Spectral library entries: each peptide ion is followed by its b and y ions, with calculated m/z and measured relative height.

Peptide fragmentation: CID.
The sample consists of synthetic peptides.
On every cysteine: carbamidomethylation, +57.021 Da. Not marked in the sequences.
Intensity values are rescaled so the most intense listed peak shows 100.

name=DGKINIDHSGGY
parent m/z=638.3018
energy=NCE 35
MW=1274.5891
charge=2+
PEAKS
- x=182.0812 | rel=2 | id=y(1)
- x=239.1026 | rel=7 | id=y(2)
- x=296.1241 | rel=3 | id=y(3)
- x=301.1506 | rel=13 | id=b(3)
- x=378.6980 | rel=2 | id=b(7)^2
- x=383.1561 | rel=13 | id=y(4)
- x=414.2347 | rel=34 | id=b(4)
- x=447.2274 | rel=8 | id=b(8)^2
- x=488.2302 | rel=1 | id=y(9)^2
- x=490.7434 | rel=17 | id=b(9)^2
- x=519.2542 | rel=9 | id=b(10)^2
- x=520.2150 | rel=34 | id=y(5)
- x=528.2776 | rel=11 | id=b(5)
- x=547.7649 | rel=49 | id=b(11)^2
- x=552.2776 | rel=20 | id=y(10)^2
- x=580.7884 | rel=100 | id=y(11)^2
- x=641.3617 | rel=2 | id=b(6)
- x=748.3260 | rel=18 | id=y(7)
- x=756.3887 | rel=18 | id=b(7)
- x=862.3690 | rel=61 | id=y(8)
- x=893.4476 | rel=27 | id=b(8)
- x=975.4531 | rel=48 | id=y(9)
- x=980.4796 | rel=5 | id=b(9)
- x=1037.5011 | rel=2 | id=b(10)
- x=1094.5225 | rel=2 | id=b(11)

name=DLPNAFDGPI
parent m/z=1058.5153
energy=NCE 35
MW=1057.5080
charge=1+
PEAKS
- x=511.2511 | rel=4 | id=b(5)
- x=548.2715 | rel=4 | id=y(5)
- x=619.3086 | rel=4 | id=y(6)
- x=658.3195 | rel=15 | id=b(6)
- x=773.3464 | rel=15 | id=b(7)
- x=830.4043 | rel=100 | id=y(8)
- x=927.4207 | rel=7 | id=b(9)
- x=943.4883 | rel=4 | id=y(9)

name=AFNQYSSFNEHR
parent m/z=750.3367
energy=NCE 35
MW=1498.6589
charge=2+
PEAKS
- x=312.1779 | rel=13 | id=y(2)
- x=333.1557 | rel=4 | id=b(3)
- x=441.2205 | rel=8 | id=y(3)
- x=461.2143 | rel=8 | id=b(4)
- x=520.2332 | rel=1 | id=y(8)^2
- x=555.2634 | rel=20 | id=y(4)
- x=584.2625 | rel=4 | id=y(9)^2
- x=624.2776 | rel=35 | id=b(5)
- x=641.2840 | rel=54 | id=y(10)^2
- x=663.2809 | rel=1 | id=b(11)^2
- x=702.3318 | rel=19 | id=y(5)
- x=711.3097 | rel=10 | id=b(6)
- x=714.8182 | rel=10 | id=y(11)^2
- x=789.3638 | rel=29 | id=y(6)
- x=798.3417 | rel=2 | id=b(7)
- x=876.3959 | rel=100 | id=y(7)
- x=945.4101 | rel=2 | id=b(8)
- x=1039.4592 | rel=61 | id=y(8)
- x=1059.4530 | rel=3 | id=b(9)
- x=1167.5178 | rel=12 | id=y(9)
- x=1188.4956 | rel=6 | id=b(10)
- x=1281.5607 | rel=6 | id=y(10)
- x=1325.5546 | rel=13 | id=b(11)

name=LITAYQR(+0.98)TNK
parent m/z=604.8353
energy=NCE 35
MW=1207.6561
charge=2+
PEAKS
- x=227.1754 | rel=26 | id=b(2)
- x=261.1557 | rel=7 | id=y(2)
- x=328.2231 | rel=13 | id=b(3)
- x=362.2034 | rel=15 | id=y(3)
- x=399.2602 | rel=8 | id=b(4)
- x=405.7089 | rel=4 | id=y(6)^2
- x=474.7611 | rel=2 | id=b(8)^2
- x=491.7513 | rel=60 | id=y(8)^2
- x=519.2885 | rel=15 | id=y(4)
- x=548.2933 | rel=4 | id=y(9)^2
- x=562.3235 | rel=16 | id=b(5)
- x=647.3471 | rel=22 | id=y(5)
- x=690.3821 | rel=14 | id=b(6)
- x=810.4105 | rel=43 | id=y(6)
- x=847.4672 | rel=10 | id=b(7)
- x=881.4476 | rel=25 | id=y(7)
- x=948.5149 | rel=9 | id=b(8)
- x=982.4952 | rel=100 | id=y(8)
- x=1062.5579 | rel=6 | id=b(9)

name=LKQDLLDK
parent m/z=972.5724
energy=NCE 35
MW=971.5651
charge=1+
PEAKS
- x=370.2449 | rel=2 | id=b(3)
- x=485.2718 | rel=8 | id=b(4)
- x=488.3079 | rel=13 | id=y(4)
- x=598.3559 | rel=25 | id=b(5)
- x=603.3348 | rel=12 | id=y(5)
- x=711.4399 | rel=51 | id=b(6)
- x=731.3934 | rel=17 | id=y(6)
- x=826.4669 | rel=100 | id=b(7)
- x=859.4883 | rel=3 | id=y(7)

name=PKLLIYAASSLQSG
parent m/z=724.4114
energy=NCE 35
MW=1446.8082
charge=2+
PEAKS
- x=226.1550 | rel=6 | id=b(2)
- x=291.1299 | rel=13 | id=y(3)
- x=339.2391 | rel=10 | id=b(3)
- x=400.2574 | rel=2 | id=b(7)^2
- x=404.2140 | rel=5 | id=y(4)
- x=435.7760 | rel=2 | id=b(8)^2
- x=452.3231 | rel=33 | id=b(4)
- x=479.2920 | rel=3 | id=b(9)^2
- x=491.2460 | rel=10 | id=y(5)
- x=522.8080 | rel=11 | id=b(10)^2
- x=565.4072 | rel=100 | id=b(5)
- x=578.2780 | rel=42 | id=y(6)
- x=579.3501 | rel=17 | id=b(11)^2
- x=643.3793 | rel=56 | id=b(12)^2
- x=649.3151 | rel=75 | id=y(7)
- x=675.8850 | rel=13 | id=y(13)^2
- x=686.8954 | rel=97 | id=b(13)^2
- x=728.4705 | rel=15 | id=b(6)
- x=799.5076 | rel=81 | id=b(7)
- x=870.5447 | rel=94 | id=b(8)
- x=883.4156 | rel=69 | id=y(9)
- x=957.5768 | rel=35 | id=b(9)
- x=996.4996 | rel=15 | id=y(10)
- x=1044.6088 | rel=21 | id=b(10)
- x=1109.5837 | rel=4 | id=y(11)
- x=1157.6929 | rel=39 | id=b(11)
- x=1222.6677 | rel=2 | id=y(12)
- x=1285.7515 | rel=11 | id=b(12)

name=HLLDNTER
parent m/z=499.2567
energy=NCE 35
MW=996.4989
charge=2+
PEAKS
- x=175.1190 | rel=3 | id=y(1)
- x=251.1503 | rel=52 | id=b(2)
- x=347.6796 | rel=2 | id=b(6)^2
- x=364.2343 | rel=4 | id=b(3)
- x=405.2092 | rel=1 | id=y(3)
- x=479.2613 | rel=11 | id=b(4)
- x=519.2521 | rel=19 | id=y(4)
- x=634.2791 | rel=20 | id=y(5)
- x=747.3632 | rel=100 | id=y(6)
- x=823.3945 | rel=4 | id=b(7)
- x=860.4472 | rel=23 | id=y(7)

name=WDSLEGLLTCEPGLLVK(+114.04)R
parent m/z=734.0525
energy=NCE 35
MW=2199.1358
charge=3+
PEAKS
- x=258.6663 | rel=3 | id=y(3)^2
- x=302.1135 | rel=6 | id=b(2)
- x=315.2083 | rel=4 | id=y(4)^2
- x=371.7503 | rel=6 | id=y(5)^2
- x=389.1456 | rel=8 | id=b(3)
- x=400.2610 | rel=3 | id=y(6)^2
- x=417.2568 | rel=14 | id=y(2)
- x=448.7874 | rel=60 | id=y(7)^2
- x=502.2296 | rel=9 | id=b(4)
- x=513.3087 | rel=7 | id=y(8)^2
- x=516.3253 | rel=33 | id=y(3)
- x=593.3240 | rel=27 | id=y(9)^2
- x=629.4093 | rel=39 | id=y(4)
- x=631.2722 | rel=13 | id=b(5)
- x=643.8479 | rel=100 | id=y(10)^2
- x=688.2937 | rel=21 | id=b(6)
- x=700.3900 | rel=66 | id=y(11)^2
- x=742.4934 | rel=11 | id=y(5)
- x=756.9319 | rel=10 | id=y(12)^2
- x=785.4427 | rel=88 | id=y(13)^2
- x=799.5148 | rel=16 | id=y(6)
- x=801.3777 | rel=31 | id=b(7)
- x=849.9640 | rel=27 | id=y(14)^2
- x=896.5676 | rel=68 | id=y(7)
- x=906.5060 | rel=25 | id=y(15)^2
- x=914.4618 | rel=25 | id=b(8)
- x=950.0220 | rel=78 | id=y(16)^2
- x=1007.5355 | rel=13 | id=y(17)^2
- x=1013.5193 | rel=10 | id=b(17)^2
- x=1015.5095 | rel=9 | id=b(9)
- x=1025.6102 | rel=9 | id=y(8)
- x=1175.5402 | rel=3 | id=b(10)
- x=1185.6409 | rel=6 | id=y(9)
- x=1286.6885 | rel=5 | id=y(10)
- x=1304.5828 | rel=12 | id=b(11)
- x=1458.6570 | rel=2 | id=b(13)
- x=1571.7410 | rel=1 | id=b(14)